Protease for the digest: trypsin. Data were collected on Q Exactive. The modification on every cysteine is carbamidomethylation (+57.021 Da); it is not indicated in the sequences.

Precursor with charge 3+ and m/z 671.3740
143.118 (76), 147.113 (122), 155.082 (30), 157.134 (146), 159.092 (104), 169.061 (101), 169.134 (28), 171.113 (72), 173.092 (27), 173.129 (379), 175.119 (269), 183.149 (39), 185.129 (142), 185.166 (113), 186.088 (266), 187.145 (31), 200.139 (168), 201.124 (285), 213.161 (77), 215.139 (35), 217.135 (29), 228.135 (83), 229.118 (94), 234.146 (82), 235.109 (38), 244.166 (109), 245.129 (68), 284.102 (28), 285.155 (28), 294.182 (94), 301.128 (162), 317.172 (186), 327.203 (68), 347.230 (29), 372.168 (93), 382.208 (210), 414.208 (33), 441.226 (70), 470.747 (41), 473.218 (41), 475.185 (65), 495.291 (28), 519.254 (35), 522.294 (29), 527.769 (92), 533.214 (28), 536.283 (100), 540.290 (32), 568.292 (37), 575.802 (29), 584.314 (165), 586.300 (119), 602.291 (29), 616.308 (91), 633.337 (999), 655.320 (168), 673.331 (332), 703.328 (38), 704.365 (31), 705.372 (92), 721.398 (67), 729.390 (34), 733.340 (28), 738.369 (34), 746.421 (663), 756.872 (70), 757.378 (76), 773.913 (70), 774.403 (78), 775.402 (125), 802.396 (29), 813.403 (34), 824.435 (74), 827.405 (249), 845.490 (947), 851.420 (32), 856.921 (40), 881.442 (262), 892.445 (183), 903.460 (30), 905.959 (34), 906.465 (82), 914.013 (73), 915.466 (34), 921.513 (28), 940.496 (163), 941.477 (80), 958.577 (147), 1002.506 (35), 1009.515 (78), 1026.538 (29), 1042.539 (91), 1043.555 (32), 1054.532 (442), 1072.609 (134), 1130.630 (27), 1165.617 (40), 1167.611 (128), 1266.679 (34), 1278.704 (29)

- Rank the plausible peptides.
  YHATLSPGLNIVLPFVDR
Estimated probability: 99%
Other candidates: none close

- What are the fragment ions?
  175.119 = y(1)+, 536.283 = y(4)+, 633.337 = y(5)+, 317.172 = y(5)++, 746.421 = y(6)+, 845.490 = y(7)+, 958.577 = y(8)+, 1072.609 = y(9)+, 301.128 = b(2)+, 372.168 = b(3)+, 473.218 = b(4)+, 586.300 = b(5)+, 673.331 = b(6)+, 827.405 = b(8)+, 414.208 = b(8)++, 940.496 = b(9)+, 470.747 = b(9)++, 1054.532 = b(10)+, 527.769 = b(10)++, 1167.611 = b(11)+, 584.314 = b(11)++, 1266.679 = b(12)+, 519.254 = y(4)-NH3+, 616.308 = y(5)-NH3+, 729.390 = y(6)-NH3+, 568.292 = b(5)-H2O+, 655.320 = b(6)-H2O+, 575.802 = b(11)-NH3++, 1026.538 = a(10)+, 143.118 = GL-CO internal, 155.082 = PG internal, 171.113 = GL internal, 173.092 = AT internal, 173.129 = LS-CO internal, 185.166 = IV-CO internal, 187.145 = TL-CO internal, 200.139 = LN-CO internal, 201.124 = LS internal, 213.161 = IV internal, 215.139 = TL internal, 217.135 = PF-CO internal, 228.135 = LN internal, 245.129 = PF internal, 285.155 = GLN internal, 327.203 = NIV internal, 382.208 = PGLN internal, 495.291 = PGLNI internal

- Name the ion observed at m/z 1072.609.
  The peak at m/z 1072.609 comes from y(9)+, that is, the last 9 residues (NIVLPFVDR), charge 1+.

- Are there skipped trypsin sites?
  None present.